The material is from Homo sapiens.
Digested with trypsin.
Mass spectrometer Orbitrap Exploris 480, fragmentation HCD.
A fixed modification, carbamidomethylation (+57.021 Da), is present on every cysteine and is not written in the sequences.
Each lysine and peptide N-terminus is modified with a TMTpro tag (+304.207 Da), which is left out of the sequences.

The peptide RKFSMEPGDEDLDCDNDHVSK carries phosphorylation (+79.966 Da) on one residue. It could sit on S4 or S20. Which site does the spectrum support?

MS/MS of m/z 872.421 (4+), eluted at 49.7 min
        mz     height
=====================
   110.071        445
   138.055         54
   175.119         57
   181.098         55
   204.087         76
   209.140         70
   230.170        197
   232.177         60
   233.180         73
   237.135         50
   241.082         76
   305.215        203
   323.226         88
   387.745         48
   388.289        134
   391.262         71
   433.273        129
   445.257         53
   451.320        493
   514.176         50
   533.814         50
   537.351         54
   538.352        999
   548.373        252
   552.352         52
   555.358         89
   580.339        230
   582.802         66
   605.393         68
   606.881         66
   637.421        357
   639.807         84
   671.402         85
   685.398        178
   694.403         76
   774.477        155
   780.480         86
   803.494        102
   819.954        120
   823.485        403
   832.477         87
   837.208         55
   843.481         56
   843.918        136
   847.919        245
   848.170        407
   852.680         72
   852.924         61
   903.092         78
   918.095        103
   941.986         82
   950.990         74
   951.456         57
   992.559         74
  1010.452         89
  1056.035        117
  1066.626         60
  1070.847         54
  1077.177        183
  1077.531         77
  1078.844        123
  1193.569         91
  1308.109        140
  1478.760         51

So it is S4: RKFS(ph)MEPGDEDLDCDNDHVSK. Putting the modification on S4 matches y2 at 538.352, y3 at 637.421 and y4 at 774.477; putting it on S20 does not.

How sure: 0.99
Fragment ions: y2 at 538.352; y1 at 451.320; Imm-H at 110.071; prec-H3PO4++++ iso1 at 848.170; y3 at 637.421; prec-H3PO4++++ at 847.919; whole tag at 305.215; b6-H3PO4++ at 685.398; y4 at 774.477; b17-H3PO4++ at 1308.109; b9-H3PO4++ at 819.954; b13-H3PO4++ at 1056.035; b15-H3PO4++ at 1193.569; b4-H3PO4++ at 555.358; y15++ at 1010.452; y8++ at 639.807; b11-H3PO4++ at 941.986; int HV-CO at 209.140; y5++ at 445.257; int PGDED at 514.176; int HV at 237.135; y4++ at 387.745